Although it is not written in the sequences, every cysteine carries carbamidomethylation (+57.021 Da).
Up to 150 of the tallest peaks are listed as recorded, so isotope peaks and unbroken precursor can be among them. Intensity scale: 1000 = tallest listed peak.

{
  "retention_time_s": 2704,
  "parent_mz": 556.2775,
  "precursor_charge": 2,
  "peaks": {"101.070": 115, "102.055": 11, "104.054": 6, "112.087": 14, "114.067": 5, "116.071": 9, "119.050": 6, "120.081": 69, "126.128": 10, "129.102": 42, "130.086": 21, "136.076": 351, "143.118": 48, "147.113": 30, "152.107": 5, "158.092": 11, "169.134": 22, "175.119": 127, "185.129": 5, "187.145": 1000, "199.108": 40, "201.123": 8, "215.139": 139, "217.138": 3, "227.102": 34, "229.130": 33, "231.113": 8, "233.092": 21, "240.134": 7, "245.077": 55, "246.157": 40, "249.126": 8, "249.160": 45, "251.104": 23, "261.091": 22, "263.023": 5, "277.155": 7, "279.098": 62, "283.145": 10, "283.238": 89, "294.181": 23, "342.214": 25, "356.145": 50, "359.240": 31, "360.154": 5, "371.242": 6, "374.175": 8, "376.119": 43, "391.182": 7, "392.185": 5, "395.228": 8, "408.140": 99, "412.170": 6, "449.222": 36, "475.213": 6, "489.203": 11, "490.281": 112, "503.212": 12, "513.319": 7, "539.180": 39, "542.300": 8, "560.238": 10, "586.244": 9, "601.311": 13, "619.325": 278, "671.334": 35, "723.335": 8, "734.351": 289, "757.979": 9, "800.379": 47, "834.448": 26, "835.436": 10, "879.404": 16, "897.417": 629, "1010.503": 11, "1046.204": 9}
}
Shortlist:
- TLYDEMIAR, 99%
Chemical formula: C48H78N12O16S; Theoretical neutral mass: 1110.5379 Da; Error: +2.2 ppm; Intensity explained: 79%; Measured neutral mass: 1110.540 Da; Order not fixed by the main ion series: none
Marked peaks: {"102.055": "Imm-E", "104.054": "Imm-M", "112.087": "Imm-R-NH3", "136.076": "Imm-Y", "158.092": "y1-NH3", "175.119": "y1", "185.129": "internal-IA", "187.145": "a2", "215.139": "b2", "229.130": "y2-NH3", "245.077": "internal-DE", "246.157": "y2", "249.160": "internal-LY-CO", "251.104": "internal-YD-CO", "261.091": "internal-EM", "277.155": "internal-LY", "279.098": "internal-YD", "342.214": "y3-NH3", "359.240": "y3", "374.175": "internal-EMI", "376.119": "internal-DEM", "392.185": "internal-LYD", "408.140": "internal-YDE", "489.203": "internal-DEMI", "490.281": "y4", "539.180": "internal-YDEM", "601.311": "y5-H2O", "619.325": "y5", "734.351": "y6", "879.404": "y7-H2O", "897.417": "y7", "1010.503": "y8"}

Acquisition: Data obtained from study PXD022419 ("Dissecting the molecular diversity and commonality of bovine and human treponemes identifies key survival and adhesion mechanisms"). Recorded for this sample: organism: Treponema pedis; material: cell pellet. Peptides were produced with trypsin as the protease. Which instrument? Q Exactive.